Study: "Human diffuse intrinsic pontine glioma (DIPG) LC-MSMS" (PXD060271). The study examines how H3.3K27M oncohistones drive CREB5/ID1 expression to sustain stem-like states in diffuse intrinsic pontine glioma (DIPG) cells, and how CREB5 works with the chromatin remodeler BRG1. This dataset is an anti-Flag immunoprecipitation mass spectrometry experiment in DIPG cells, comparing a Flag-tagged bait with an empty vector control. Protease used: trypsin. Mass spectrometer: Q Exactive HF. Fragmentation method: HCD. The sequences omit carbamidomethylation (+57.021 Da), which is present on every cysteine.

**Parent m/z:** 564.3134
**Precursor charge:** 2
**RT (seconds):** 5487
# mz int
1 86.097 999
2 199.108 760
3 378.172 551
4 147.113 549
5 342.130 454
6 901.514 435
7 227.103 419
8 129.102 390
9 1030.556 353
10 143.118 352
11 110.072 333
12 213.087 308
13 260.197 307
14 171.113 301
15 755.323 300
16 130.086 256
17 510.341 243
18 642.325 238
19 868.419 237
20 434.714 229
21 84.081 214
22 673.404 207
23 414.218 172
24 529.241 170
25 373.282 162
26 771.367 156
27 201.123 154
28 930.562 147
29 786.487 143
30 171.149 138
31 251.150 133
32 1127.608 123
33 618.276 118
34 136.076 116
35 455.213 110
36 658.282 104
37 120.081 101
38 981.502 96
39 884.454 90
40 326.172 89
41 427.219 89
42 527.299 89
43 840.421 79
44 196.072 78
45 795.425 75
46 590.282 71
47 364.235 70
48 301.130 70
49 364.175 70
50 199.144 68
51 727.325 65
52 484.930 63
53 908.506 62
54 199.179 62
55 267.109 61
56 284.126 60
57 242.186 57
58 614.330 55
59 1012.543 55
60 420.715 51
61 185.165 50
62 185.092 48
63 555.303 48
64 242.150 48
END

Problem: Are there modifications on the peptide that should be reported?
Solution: No modifications to list.

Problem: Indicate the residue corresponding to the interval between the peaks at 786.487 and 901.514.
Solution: Here the gap is 115.027, a match for aspartate (D) with its residue mass of 115.027.

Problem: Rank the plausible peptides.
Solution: PEDLYHLIK
Conf.: 0.99
Runners-up: none in contention

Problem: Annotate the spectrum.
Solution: y1+ at 147.113; y2+ at 260.197; y3+ at 373.282; y4+ at 510.341; y5+ at 673.404; y6+ at 786.487; y7+ at 901.514; y8+ at 1030.556; b2+ at 227.103; b3+ at 342.130; b4+ at 455.213; b5+ at 618.276; b6++ at 378.172; b7+ at 868.419; b7++ at 434.714; b8+ at 981.502; y1-H2O+ at 129.102; y1-NH3+ at 130.086; y2-H2O+ at 242.186; y8-H2O+ at 1012.543; a2+ at 199.108; a4+ at 427.219; a5+ at 590.282; a7+ at 840.421; parent-H2O++ at 555.303; parent+ at 1127.608; int. HL at 251.150; int. YH at 301.130; int. HLI at 364.235; int. LYHL at 527.299; int. DLYH at 529.241; imm(K-NH3) at 84.081; imm(L/I) at 86.097; imm(H) at 110.072; imm(Y) at 136.076

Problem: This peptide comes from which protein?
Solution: Small ribosomal subunit protein uS15 (RPS13, P62277), residues 85 to 93.

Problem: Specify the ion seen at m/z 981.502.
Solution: The identity of the m/z 981.502 peak is b8+: the first 8 residues (PEDLYHLI), charge 1+.

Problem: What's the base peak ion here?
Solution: The peak at m/z 86.097 comes from imm(L/I), that is, the immonium ion of leucine or isoleucine.

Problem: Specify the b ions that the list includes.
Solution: b2, b3, b4, b5, b6, b7 and b8.